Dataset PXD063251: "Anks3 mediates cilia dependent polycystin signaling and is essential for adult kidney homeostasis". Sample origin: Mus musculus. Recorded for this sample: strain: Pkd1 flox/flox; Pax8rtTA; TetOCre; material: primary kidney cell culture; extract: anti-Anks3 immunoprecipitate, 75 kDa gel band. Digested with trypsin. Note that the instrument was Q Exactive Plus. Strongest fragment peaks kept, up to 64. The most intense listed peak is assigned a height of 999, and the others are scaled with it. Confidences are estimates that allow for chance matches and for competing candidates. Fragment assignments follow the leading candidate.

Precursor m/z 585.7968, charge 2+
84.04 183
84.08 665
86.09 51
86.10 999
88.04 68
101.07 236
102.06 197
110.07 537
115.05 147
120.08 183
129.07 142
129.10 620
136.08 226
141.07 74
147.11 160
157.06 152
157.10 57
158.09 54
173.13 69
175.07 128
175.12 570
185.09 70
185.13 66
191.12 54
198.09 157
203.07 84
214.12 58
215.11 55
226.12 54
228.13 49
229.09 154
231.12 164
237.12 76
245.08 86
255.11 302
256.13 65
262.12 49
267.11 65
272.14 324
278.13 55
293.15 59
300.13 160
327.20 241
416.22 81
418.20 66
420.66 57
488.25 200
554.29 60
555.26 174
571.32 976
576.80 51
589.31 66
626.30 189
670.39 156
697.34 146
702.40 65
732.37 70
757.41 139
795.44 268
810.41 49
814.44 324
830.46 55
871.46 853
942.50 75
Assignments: 175.12: y1; 571.32: y5; 670.39: y6; 757.41: y7; 814.44: y8; 871.46: y9; 942.50: y10; 115.05: b2; 229.09: b4; 300.13: b5; 158.09: y1-NH3; 554.29: y5-NH3; 272.14: a5; 576.80: parent-H2O 2+; 101.07: int GA-CO; 129.07: int GA; 84.04: E-H2O immonium; 86.10: L/I immonium; 102.06: E immonium
Sequence: GGGGAGGSVPGIER
Probability: 99%
Other contenders: -
Mods: none
Molecular formula: C47H79N17O18
Calculated monoisotopic mass: 1169.5789 Da
Intensity explained: 48%
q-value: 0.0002
Protein: Heterogeneous nuclear ribonucleoprotein M (Hnrnpm, Q9D0E1)
Cleavage: one end was not made by the enzyme